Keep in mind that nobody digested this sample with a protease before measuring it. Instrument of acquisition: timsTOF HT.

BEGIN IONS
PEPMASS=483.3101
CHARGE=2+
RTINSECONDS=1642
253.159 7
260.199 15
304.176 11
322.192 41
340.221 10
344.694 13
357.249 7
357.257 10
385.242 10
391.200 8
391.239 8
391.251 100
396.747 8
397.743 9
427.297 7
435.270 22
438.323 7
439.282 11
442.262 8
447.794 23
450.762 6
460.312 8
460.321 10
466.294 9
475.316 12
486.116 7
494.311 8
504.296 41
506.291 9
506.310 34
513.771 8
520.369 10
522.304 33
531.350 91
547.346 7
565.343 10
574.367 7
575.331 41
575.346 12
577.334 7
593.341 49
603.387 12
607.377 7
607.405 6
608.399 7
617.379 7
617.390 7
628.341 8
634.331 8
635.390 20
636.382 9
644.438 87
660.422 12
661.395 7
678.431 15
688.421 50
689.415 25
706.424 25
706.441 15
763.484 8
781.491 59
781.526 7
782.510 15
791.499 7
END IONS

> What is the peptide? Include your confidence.
#1 ALHLASLIK, very strong, 99%

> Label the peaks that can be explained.
m/z 260.199: y2
m/z 460.312: y4
m/z 531.350: y5
m/z 644.438: y6
m/z 781.491: y7
m/z 391.251: y7 2+
m/z 447.794: y8 2+
m/z 322.192: b3
m/z 435.270: b4
m/z 506.310: b5
m/z 593.341: b6
m/z 706.424: b7
m/z 763.484: y7-H2O
m/z 439.282: y8-NH3 2+
m/z 304.176: b3-H2O
m/z 575.331: b6-H2O
m/z 688.421: b7-H2O
m/z 565.343: a6
m/z 678.431: a7
m/z 385.242: internal-LASL

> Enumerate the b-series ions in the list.
b3, b4, b5, b6 and b7.